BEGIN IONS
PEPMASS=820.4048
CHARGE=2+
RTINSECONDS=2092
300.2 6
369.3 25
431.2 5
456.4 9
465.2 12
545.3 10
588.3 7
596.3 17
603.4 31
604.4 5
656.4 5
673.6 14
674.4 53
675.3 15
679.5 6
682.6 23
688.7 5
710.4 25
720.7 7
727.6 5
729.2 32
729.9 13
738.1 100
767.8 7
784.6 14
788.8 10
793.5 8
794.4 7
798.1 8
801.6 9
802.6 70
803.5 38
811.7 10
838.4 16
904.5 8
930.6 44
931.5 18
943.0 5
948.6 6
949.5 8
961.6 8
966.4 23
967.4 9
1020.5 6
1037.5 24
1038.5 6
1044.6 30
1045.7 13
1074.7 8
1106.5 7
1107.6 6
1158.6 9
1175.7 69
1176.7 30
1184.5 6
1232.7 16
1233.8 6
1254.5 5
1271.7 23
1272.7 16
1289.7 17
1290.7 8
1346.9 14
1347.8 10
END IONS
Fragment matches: 465.2 y5, 596.3 y6, 710.4 y7, 838.4 y8, 966.4 y9, 1037.5 y10, 1184.5 y11, 369.3 b3, 456.4 b4, 603.4 b5, 674.4 b6, 802.6 b7, 930.6 b8, 1044.6 b9, 1175.7 b10, 588.3 b10²⁺, 1232.7 b11, 1289.7 b12, 738.1 b14²⁺, 949.5 y9-NH3, 1020.5 y10-NH3, 1254.5 y12-NH3, 656.4 b6-H2O, 1158.6 b10-NH3, 1271.7 b12-H2O or y12, 811.7 prec-H2O²⁺, 604.4 b5 iso1, 675.3 b6 iso1, 803.5 b7 iso1, 931.5 b8 iso1, 967.4 y9 iso1, 1038.5 y10 iso1, 1045.7 b9 iso1, 1176.7 b10 iso1, 1233.8 b11 iso1, 1290.7 b12 iso1
Possible sequences:
1) RLVSFAQQNMGGGQF [0.99]
Elemental formula: C71H110N22O21S | Calculated mass: 1638.7937 Da | Mass error: +0.8 ppm | Matched intensity: 74% | Bonds covered: 11 of 14 | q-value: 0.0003 | Protein match: Small, acid-soluble spore protein A (sspA, P04831) | Protein's organism: Bacillus subtilis

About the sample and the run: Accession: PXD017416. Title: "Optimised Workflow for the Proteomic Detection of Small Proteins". Taxonomy: Bacillus subtilis subsp. subtilis str. 168. Sample conditions: strain: 168 trp+; material: cells (intracellular proteins); extract: Lys-C digest; method: LTQ Orbitrap Elite, CID. For these spectra the fragmentation method was CID. Fragment m/z values are accurate only to about 0.5.